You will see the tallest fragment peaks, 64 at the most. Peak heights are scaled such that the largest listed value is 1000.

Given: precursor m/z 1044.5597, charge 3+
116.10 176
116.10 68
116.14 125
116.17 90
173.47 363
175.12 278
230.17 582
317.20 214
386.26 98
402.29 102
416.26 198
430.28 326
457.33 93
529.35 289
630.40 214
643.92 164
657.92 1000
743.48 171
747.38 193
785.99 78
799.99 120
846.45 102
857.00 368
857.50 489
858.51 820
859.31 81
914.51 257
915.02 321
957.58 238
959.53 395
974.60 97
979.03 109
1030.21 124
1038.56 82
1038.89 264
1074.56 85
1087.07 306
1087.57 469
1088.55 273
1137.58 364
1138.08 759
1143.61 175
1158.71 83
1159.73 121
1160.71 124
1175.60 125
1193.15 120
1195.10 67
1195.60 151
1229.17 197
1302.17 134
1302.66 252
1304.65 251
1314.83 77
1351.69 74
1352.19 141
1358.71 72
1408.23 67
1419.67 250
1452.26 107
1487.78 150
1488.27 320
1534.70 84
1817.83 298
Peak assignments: y1 (175.12), intact tag (230.17), b1 (317.20), a2 (402.29), y4 (416.26), b2 (430.28), int(VK(tmt)) (457.33), b3 (529.35), b4 (630.40), b8^2 (657.92), b5 (743.48), y7 (747.38), y8 (846.45), b11^2 (857.00), b11^2 M+1 (857.50), b6 (858.51), b12^2 (914.51), b12^2 M+1 (915.02), b7 (957.58), y9 (959.53), b13^2 (979.03), prec-H2O^3 (1038.56), prec-NH3^3 (1038.89), y10 (1074.56), b15^2 (1087.07), b15^2 M+1 (1087.57), y18^2 (1137.58), y18^2 M+1 (1138.08), b16^2 (1143.61), y11 (1175.60), b17^2 (1193.15), y19^2 (1195.10), y19^2 M+1 (1195.60), y21^2 (1302.17), y21^2 M+1 (1302.66), y12 (1304.65), b8 (1314.83), y22^2 (1351.69), y22^2 M+1 (1352.19), b20^2 (1358.71), y23^2 (1408.23), y13 (1419.67), y14 (1534.70), y16 (1817.83)
Potential peptides:
* (tmt)-SLVTLDVK(tmt)PWDDETDLVAMEAAVR (99%)
Chemical formula: C133[13C]8H229N31[15N]2O44S; Calculated mass: 3130.6626 Da; Backbone bonds with an ion: 18 of 23; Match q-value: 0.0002; Organism: Chaetomium thermophilum; Residues the ladder does not order: P9-W10, A18-E20, A21-V23

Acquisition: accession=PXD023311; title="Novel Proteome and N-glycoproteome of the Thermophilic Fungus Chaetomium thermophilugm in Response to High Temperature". Taxon: Thermochaetoides thermophila. Conditions of this sample: strain: CGMCC 3.17990; material: mycelium; medium: CCM medium; time: 3 days growth; temperature: 30, 50 and 55 °C mixed in one TMT set; fraction: 15. Proteolytic enzyme: trypsin. Mass spectrometer: Q Exactive Plus. Fragmentation method: HCD.